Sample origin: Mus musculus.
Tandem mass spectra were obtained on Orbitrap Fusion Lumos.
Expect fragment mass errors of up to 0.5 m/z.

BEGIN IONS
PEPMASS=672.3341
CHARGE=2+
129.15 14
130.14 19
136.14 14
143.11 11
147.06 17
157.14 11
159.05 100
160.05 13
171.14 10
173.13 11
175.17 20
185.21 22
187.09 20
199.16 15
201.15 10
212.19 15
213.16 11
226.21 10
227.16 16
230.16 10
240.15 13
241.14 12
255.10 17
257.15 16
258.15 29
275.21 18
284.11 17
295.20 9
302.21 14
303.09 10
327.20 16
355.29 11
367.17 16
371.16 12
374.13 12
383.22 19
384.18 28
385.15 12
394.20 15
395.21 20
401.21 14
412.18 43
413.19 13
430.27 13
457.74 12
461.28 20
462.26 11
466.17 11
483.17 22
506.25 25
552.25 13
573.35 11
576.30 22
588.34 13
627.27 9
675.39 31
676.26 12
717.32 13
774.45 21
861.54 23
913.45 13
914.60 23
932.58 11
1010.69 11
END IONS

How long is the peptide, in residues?
12 amino acid residues.

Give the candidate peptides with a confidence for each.
(pyro)-QNWASVVDSVQK 99%

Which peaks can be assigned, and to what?
147.06 y(1), 275.21 y(2), 374.13 y(3), 461.28 y(4), 576.30 y(5), 675.39 y(6), 774.45 y(7), 861.54 y(8), 932.58 y(9), 226.21 b(2), 412.18 b(3), 483.17 b(4), 129.15 y(1)-H2O, 130.14 y(1)-NH3, 257.15 y(2)-H2O, 258.15 y(2)-NH3, 394.20 b(3)-H2O, 395.21 b(3)-NH3, 466.17 b(4)-NH3, 552.25 b(5)-H2O, 384.18 a(3), 159.05 immonium W, 413.19 b(3) iso1, 676.26 y(6) iso1

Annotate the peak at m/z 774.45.
m/z 774.45 is due to y(7), that is, the last 7 residues (VVDSVQK), charge 1+.

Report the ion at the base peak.
You are looking at immonium W at m/z 159.05, which corresponds to the immonium ion of tryptophan.